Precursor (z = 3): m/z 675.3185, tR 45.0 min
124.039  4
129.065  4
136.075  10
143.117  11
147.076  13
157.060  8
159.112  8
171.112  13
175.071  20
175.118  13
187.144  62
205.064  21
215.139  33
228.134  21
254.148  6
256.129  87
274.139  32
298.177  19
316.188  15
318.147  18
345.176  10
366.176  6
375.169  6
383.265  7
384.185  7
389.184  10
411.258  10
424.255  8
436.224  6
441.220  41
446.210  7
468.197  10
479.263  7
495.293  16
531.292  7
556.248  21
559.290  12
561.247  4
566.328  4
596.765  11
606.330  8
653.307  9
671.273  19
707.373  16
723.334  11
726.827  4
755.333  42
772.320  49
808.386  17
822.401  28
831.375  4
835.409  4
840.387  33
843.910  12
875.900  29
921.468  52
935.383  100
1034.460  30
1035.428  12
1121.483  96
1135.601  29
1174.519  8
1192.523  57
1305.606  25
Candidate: SSVAGLGM[Oxidation]LASVYTDDHER
Estimated probability: 0.99
Other candidates: n/a
Formula: C84H134N24O32S
Monoisotopic mass: 2022.9317 Da
Backbone bonds with an ion: 15 of 18
Precursor neutral mass: 2022.934 Da
Identified fragments: 129.065 -> int AG, 136.075 -> imm. Y, 143.117 -> int VA-CO, 147.076 -> a2, 157.060 -> b2-H2O, 171.112 -> int VA, 175.071 -> b2, 175.118 -> y1, 205.064 -> int GM[Oxidation], 228.134 -> int VAG, 256.129 -> b3-H2O, 274.139 -> b3, 318.147 -> int LGM[Oxidation], 345.176 -> b4, 375.169 -> int GLGM[Oxidation], 384.185 -> b5-H2O, 389.184 -> int GM[Oxidation]LA, 441.220 -> y3, 468.197 -> y7^2+, 556.248 -> y4, 561.247 -> y9^2+, 596.765 -> y10^2+, 653.307 -> y11^2+, 671.273 -> y5, 723.334 -> y13-CH4SO^2+, 726.827 -> y12^2+, 755.333 -> y13^2+, 772.320 -> y6, 808.386 -> y15-CH4SO^2+, 831.375 -> y15-H2O^2+, 840.387 -> y15^2+, 843.910 -> y16-CH4SO^2+, 875.900 -> y16^2+, 935.383 -> y7, 1034.460 -> y8, 1121.483 -> y9, 1174.519 -> y10-H2O, 1192.523 -> y10, 1305.606 -> y11

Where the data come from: Source species: Homo sapiens. How were the ions fragmented? By HCD.